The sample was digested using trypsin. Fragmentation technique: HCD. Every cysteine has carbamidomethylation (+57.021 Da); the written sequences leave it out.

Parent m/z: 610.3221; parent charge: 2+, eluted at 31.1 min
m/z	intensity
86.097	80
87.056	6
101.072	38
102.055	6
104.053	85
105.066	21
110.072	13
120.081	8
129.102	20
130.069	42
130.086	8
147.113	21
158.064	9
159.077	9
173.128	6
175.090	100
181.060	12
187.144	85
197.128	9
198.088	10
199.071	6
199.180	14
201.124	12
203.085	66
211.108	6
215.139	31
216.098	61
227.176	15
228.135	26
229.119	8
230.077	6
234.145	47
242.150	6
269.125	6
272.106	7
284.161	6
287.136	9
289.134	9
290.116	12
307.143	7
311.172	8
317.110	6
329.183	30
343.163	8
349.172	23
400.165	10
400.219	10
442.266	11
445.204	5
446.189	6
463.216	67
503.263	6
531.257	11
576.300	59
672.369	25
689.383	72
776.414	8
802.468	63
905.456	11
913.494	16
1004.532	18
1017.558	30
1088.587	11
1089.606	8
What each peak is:
y1	147.11
y2	234.15
y3	349.17
y4	463.22
y5	576.30
y6	689.38
y7	802.47
y9	1017.56
y10	1088.59
b2	203.09
b3	290.12
b5	531.26
y1-H2O	129.10
y1-NH3	130.09
y4-H2O	445.20
y4-NH3	446.19
y8-NH3	913.49
b3-H2O	272.11
b4-H2O	400.17
a2	175.09
a5	503.26
int AS	159.08
int SQ-H2O	198.09
int LL-CO	199.18
int SQ	216.10
int LL	227.18
int IN	228.14
int ND	230.08
int QL	242.15
int ASQ-H2O	269.13
int ASQ	287.14
int SQL-H2O	311.17
int NDS	317.11
int SQL	329.18
int IND	343.16
int ASQL	400.22
int SQLL	442.27
immonium L/I	86.10
immonium N	87.06
immonium Q	101.07
immonium M	104.05
Candidate: MASQLLINDSK - 0.99
Molecular formula: C51H90N14O18S; Precursor error: +1.5 ppm; Explained intensity: 75%; Backbone bonds with an ion: 10 of 10; Measured neutral mass: 1218.630 Da